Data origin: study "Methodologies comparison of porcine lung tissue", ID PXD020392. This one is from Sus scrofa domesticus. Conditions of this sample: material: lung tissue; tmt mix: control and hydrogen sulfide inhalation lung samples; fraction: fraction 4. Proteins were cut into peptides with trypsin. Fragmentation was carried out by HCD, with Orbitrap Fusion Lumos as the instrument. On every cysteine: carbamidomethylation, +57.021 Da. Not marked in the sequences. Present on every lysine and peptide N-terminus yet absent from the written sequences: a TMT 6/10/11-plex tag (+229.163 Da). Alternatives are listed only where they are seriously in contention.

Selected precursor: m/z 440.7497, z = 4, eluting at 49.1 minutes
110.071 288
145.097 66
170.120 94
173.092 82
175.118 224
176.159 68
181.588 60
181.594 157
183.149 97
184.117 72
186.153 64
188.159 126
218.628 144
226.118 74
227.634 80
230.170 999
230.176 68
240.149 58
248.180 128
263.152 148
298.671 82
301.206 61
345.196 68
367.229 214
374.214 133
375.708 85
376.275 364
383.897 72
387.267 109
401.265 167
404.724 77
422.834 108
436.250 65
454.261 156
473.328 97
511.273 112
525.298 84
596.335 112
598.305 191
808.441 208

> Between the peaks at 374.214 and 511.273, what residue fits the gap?
Difference 137.059, in line with histidine (H) (residue mass 137.059).

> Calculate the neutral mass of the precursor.
1758.970 Da = 4 × (m/z − 1.00728).

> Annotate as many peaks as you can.
ion	m/z
y1 +R	175.118
y4 +GAA	374.214
y5 +H	511.273
y6 +S	598.305
y8 +PL	808.441
y8^2+	404.724
b1 +H	367.229
b1^2+	184.117
b2 +S	454.261
b2^2+	227.634
b3 +A	525.298
b3^2+	263.152
b4 +A	596.335
b4^2+	298.671
b2-18^2+	218.628
b6-18^2+	375.708
internal AT-28	145.097
internal AT	173.092
imm(H)	110.071
cleaved tag	230.170

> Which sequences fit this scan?
HSAAATALPLSHGAAR (confidence 99%)